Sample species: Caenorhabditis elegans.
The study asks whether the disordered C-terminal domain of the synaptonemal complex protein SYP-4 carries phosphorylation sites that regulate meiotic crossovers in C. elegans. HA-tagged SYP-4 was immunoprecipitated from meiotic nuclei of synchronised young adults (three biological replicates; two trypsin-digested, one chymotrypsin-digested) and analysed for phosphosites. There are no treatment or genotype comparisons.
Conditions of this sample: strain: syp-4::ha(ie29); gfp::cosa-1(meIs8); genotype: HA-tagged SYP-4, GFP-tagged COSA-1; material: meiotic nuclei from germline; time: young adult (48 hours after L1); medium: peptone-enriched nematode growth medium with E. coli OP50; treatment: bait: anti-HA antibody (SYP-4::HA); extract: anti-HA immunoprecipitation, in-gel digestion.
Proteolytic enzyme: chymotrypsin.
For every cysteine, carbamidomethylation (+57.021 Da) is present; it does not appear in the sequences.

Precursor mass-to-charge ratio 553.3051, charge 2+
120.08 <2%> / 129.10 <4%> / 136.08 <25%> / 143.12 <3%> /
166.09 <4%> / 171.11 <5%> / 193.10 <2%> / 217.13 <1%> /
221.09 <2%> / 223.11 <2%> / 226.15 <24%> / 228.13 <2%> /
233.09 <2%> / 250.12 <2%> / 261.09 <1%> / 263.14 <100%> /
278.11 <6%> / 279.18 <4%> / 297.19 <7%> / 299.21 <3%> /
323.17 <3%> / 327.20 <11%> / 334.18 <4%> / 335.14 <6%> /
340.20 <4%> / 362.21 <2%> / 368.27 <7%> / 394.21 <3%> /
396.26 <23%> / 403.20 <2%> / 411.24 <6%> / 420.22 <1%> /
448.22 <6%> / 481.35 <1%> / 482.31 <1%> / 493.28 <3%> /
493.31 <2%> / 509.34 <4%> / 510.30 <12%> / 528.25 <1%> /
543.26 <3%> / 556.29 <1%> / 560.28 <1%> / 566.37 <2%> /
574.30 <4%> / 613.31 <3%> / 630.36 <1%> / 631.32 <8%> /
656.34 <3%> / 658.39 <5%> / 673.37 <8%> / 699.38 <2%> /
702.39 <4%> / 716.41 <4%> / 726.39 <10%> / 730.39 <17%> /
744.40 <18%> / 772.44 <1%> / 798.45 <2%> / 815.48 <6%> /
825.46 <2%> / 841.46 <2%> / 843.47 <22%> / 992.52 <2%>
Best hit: IGYNPKAVPF
Est. probability: 99%
Calculated mass: 1104.5968 Da
Mass error: -1.0 ppm
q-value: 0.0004
Species: Caenorhabditis elegans
Precursor neutral mass: 1104.596 Da
Peptide ends: one end was not made by the enzyme
Ion assignments: 263.14 [y2] | 136.08 [imm Y] | 226.15 [PK internal] | 396.26 [PKAV internal] | 843.47 [b8] | 744.40 [b7] | 726.39 [b7-H2O] | 673.37 [b6] | 297.19 [PKA internal] | 448.22 [b4] | 815.48 [a8] | 335.14 [GYN internal] | 278.11 [YN internal] | 411.24 [NPKA internal] | 658.39 [y6] | 171.11 [b2] | 166.09 [y1] | 716.41 [a7] | 340.20 [NPK internal] | 334.18 [b3] | 299.21 [KAV internal] | 143.12 [a2] | 656.34 [b6-NH3] | 221.09 [GY internal] | 120.08 [imm F] | 493.31 [PKAVP internal] | 825.46 [b8-H2O] | 193.10 [GY-CO internal] | 992.52 [y9] | 362.21 [y3] | 250.12 [YN-CO internal] | 528.25 [b5-NH3] | 420.22 [a4] | 772.44 [y7]